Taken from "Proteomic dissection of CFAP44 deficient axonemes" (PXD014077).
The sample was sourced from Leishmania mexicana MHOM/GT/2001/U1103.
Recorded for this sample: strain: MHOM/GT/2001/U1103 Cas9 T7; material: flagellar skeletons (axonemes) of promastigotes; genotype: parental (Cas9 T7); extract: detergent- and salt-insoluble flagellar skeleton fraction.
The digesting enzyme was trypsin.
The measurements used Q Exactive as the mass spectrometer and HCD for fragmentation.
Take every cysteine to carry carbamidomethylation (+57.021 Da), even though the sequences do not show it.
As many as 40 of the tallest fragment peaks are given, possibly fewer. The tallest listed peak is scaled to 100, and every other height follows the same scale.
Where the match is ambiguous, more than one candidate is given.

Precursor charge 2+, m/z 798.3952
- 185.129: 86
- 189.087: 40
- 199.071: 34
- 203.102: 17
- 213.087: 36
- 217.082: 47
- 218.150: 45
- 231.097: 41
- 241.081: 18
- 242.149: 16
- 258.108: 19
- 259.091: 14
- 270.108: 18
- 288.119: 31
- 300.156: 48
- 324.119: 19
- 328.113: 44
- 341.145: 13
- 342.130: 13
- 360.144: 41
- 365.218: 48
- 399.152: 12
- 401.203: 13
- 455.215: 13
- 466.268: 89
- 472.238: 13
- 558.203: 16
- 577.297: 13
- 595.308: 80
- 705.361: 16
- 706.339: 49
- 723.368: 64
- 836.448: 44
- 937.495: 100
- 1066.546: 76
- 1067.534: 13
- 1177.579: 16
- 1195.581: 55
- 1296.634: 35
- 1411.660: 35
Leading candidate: LADTEETLQETFAK
Confidence: 99%
Modifications: none | Molecular formula: C69H110N16O27 | Calculated mass: 1594.7726 Da | Precursor mass error: +2.0 ppm | Explained intensity: 91% | Bond coverage: 11 of 13 | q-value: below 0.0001 | Protein match: Kinesin motor domain-containing protein (LmxM_16_1460c_1, E8NHK6) | Species: Leishmania mexicana | Observed mass: 1594.776 Da
Marked peaks:
b2	185.129
int DT-CO	189.087
int DT-H2O	199.071
int TE-CO	203.102
int TE-H2O	213.087
int DT	217.082
y2	218.150
int TE	231.097
int EE-H2O	241.081
int LQ	242.149
int QE	258.108
int EE	259.091
int ADT-H2O	270.108
int ADT	288.119
b3	300.156
int TEE-H2O	342.130
int TEE	360.144
y3	365.218
b4	401.203
y4	466.268
int ETLQ	472.238
y5-H2O	577.297
y5	595.308
y6-H2O	705.361
y12++	706.339
y6	723.368
y7	836.448
y8	937.495
y9	1066.546
y10-H2O	1177.579
y10	1195.581
y11	1296.634
y12	1411.660